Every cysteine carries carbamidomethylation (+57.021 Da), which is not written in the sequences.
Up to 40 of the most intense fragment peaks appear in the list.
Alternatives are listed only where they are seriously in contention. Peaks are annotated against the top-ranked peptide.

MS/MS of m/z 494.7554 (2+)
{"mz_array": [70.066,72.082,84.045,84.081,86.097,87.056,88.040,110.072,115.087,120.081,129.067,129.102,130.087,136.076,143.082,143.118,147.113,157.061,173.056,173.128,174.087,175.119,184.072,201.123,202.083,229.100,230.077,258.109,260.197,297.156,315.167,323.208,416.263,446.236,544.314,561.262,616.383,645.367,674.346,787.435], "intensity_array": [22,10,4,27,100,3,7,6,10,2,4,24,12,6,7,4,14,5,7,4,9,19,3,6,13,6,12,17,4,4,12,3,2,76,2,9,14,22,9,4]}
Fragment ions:
imm(P)	70.066
imm(L/I)	86.097
a1	87.056
imm(D)	88.040
int(SL-CO)	173.128
a2	174.087
y1	175.119
b2-H2O	184.072
int(SL)	201.123
b2	202.083
b3-H2O	297.156
b3	315.167
y4	446.236
y5	561.262
y6	674.346
y7	787.435
Likeliest peptide: NSLIDPSSR
Confidence: 0.99
PTMs: none
Calculated mass: 987.4985 Da
Mass error: -2.3 ppm
Bond coverage: 5 of 8
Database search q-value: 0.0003
Order not fixed by the main ion series: N1-S2, P6-S8

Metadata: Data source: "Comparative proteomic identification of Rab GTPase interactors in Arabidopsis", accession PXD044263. Sample from Arabidopsis thaliana. The sample: strain: Col-0; material: roots; treatment: naphthyl acetic acid; dose: 5 µM; time: 3 days after treatment (17 days growth); medium: 0.3x Murashige and Skoog, 1% sucrose, liquid; extract: anti-GFP co-immunoprecipitation of crosslinked microsomes. The digest was prepared with trypsin. Spectra from Q Exactive.